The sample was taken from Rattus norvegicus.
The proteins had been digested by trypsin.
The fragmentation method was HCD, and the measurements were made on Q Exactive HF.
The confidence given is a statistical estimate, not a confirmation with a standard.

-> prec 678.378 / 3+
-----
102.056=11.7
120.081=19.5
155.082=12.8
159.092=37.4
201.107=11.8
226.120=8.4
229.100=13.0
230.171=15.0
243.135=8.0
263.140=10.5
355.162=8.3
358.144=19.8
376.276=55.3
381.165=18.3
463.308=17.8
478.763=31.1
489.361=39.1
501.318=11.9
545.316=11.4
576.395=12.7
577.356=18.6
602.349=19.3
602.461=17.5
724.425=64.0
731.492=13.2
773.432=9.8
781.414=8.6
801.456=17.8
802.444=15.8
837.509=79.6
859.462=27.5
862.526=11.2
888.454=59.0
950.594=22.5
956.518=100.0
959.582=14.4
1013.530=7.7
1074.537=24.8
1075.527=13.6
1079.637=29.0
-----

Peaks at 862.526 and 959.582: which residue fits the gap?
Gap 97.056: proline (P), residue mass 97.053.

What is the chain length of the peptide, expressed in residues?
A total of 13 residues.

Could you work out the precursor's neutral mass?
Take the m/z, subtract 1.00728, multiply what remains by 3, and you get 2032.112 Da.

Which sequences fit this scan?
[TMT6plex]-SLDLDDWPMELIK[TMT6plex]
Reliability: 0.99

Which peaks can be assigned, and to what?
y1+	376.276
y2+	489.361
y4+	731.492
y5+	862.526
y6+	959.582
b3+	545.316
b5+	773.432
b6+	888.454
b7+	1074.537
internal-PME	358.144
imm(E)	102.056
imm(W)	159.092
tag ion	230.171
Likely interfering peptide: [TMT6plex]-LSFFLLEPGAETGLVGR, charge 3, m/z 679.06; its peaks: y5+ 501.318, b3+ 577.356, b4+ 724.425, y8+ 802.444, b5+ 837.509, y9+ 859.462, b6+ 950.594, y10+ 956.518, b7+ 1079.637